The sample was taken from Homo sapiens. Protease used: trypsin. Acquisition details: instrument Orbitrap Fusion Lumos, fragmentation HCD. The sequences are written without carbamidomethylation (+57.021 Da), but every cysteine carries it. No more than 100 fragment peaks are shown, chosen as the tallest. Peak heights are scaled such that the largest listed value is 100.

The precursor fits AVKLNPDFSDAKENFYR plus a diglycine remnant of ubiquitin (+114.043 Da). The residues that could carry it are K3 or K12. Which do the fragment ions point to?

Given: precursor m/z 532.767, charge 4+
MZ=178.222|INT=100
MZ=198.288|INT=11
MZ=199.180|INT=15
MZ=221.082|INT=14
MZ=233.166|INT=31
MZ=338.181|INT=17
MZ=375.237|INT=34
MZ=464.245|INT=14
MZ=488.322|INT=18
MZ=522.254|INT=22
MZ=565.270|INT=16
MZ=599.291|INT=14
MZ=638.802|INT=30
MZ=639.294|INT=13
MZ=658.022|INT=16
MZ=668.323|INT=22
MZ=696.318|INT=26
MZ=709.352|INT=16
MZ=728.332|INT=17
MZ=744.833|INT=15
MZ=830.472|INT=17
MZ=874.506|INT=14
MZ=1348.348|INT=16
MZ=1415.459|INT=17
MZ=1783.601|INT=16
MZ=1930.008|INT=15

site: K3 | peptide: AVK(+114.04)LNPDFSDAKENFYR. Compatible with y9 2+ at 565.270, y10 2+ at 638.802 and y11 2+ at 696.318: K3. Not compatible: K12.

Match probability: 0.99
Annotation: 338.181 = y2 +YR | 599.291 = y4 +NF | 728.332 = y5 +E | 464.245 = y7 2+ +AK | 565.270 = y9 2+ +SD | 638.802 = y10 2+ +F | 696.318 = y11 2+ +D | 744.833 = y12 2+ +P